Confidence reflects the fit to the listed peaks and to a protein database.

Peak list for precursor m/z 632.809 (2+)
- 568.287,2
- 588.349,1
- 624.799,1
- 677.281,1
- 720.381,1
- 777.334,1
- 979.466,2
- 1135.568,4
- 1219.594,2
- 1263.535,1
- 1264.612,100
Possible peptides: {"ERMEMQATLR": 0.90}
Modified residues: none | Formula: C50H89N17O17S2 | Monoisotopic mass: 1263.6064 Da | Share of listed intensity explained: 93% | Cleavages seen: 3 of 9 | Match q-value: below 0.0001 | Protein match: DUF6249 domain-containing protein (CCNA_03893, A0A0H3ICS3) | Protein's organism: Caulobacter vibrioides | Neutral mass: 1263.603 Da | Order taken from the database: M3-M5, Q6-R10
Annotated peaks: {"y9(2+)": 568.287, "y5": 588.349, "y8": 979.466, "y9": 1135.568, "parent": 1264.612}

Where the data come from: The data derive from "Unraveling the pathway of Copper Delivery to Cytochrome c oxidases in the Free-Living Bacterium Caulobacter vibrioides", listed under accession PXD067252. In terms of species, the sample is from Caulobacter vibrioides NA1000. Sample details: strain: NA1000; material: whole cells. Proteolysis: trypsin. Acquisition instrument: timsTOF Pro.